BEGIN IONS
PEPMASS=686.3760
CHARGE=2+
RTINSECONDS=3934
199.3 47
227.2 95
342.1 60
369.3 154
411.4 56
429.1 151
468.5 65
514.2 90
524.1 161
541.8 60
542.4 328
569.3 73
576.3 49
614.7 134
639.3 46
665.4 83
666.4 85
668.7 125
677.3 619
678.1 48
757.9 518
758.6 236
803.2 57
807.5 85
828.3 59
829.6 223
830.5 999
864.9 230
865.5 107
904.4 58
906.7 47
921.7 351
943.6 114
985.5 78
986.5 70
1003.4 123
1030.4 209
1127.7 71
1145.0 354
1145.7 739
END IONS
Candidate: IIDSLFNTVTDK(+6)
Confidence: very strong
Modifications: a heavy SILAC label on K12; Chemical formula: C55[13C]6H100N14O21; Explained intensity: 57%; Cleavages seen: 7 of 11; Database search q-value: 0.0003; From protein: UDP-glucose 6-dehydrogenase (Ugdh, O70475); Protein's organism: Mus musculus; Measured neutral mass: 1370.737 Da; Residues the ladder does not order: F6-N7, T10-K12
Marked peaks: 830.5 (y7) | 1145.7 (y10) | 677.3 (precursor-H2O^2) | 542.4 (b5) | 1030.4 (y9) | 369.3 (y3) | 429.1 (b4) | 943.6 (y8) | 227.2 (b2) | 514.2 (a5) | 666.4 (y6-NH3) | 665.4 (y6-H2O) | 985.5 (b9-H2O) | 569.3 (y5) | 1127.7 (y10-H2O) | 468.5 (y4) | 904.4 (b8) | 411.4 (b4-H2O) | 199.3 (a2)

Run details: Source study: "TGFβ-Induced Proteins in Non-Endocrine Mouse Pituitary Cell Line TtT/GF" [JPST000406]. In terms of species, the sample is from Mus musculus. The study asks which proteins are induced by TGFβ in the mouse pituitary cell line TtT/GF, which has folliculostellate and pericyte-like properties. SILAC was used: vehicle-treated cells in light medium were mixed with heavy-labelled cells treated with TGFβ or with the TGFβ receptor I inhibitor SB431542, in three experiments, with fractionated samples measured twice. Sample conditions: strain: TtT/GF; material: cultured cells; silac mix: vehicle (light) and SB431542 TGFβ receptor I inhibitor (heavy); fraction: fraction 2. The peptides come from proteins digested with trypsin. Source instrument: LTQ Orbitrap. The fragment scans are low resolution (about ±0.5 m/z).